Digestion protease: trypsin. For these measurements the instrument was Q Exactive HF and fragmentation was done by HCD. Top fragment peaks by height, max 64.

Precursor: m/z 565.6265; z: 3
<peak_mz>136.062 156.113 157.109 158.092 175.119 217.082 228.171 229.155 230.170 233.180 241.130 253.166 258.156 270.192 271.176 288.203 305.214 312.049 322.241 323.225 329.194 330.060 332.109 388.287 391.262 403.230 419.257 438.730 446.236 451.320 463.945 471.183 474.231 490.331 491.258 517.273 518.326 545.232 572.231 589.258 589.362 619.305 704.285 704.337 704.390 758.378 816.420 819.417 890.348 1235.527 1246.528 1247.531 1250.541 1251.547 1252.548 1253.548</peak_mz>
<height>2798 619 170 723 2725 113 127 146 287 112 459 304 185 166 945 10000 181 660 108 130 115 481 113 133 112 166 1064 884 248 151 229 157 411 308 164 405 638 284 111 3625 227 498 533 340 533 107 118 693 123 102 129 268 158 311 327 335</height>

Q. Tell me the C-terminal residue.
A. That is arginine (R).

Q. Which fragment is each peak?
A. 175.119 -> y1; 288.203 -> y2; 403.230 -> y3; 619.305 -> y5; 438.730 -> y7++; 419.257 -> b1; 518.326 -> b2; 589.362 -> b3; 704.390 -> b4; 819.417 -> b5; 704.337 -> b10++; 157.109 -> y1-H2O; 158.092 -> y1-NH3; 270.192 -> y2-H2O; 271.176 -> y2-NH3; 758.378 -> y6-NH3; 391.262 -> a1; 490.331 -> a2; 217.082 -> int(DT); 258.156 -> int(TR); 332.109 -> int(DDT); 474.231 -> int(TRSE); 305.214 -> cleaved tag

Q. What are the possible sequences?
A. [+304.2071]-NVADDTRSEDLR [high]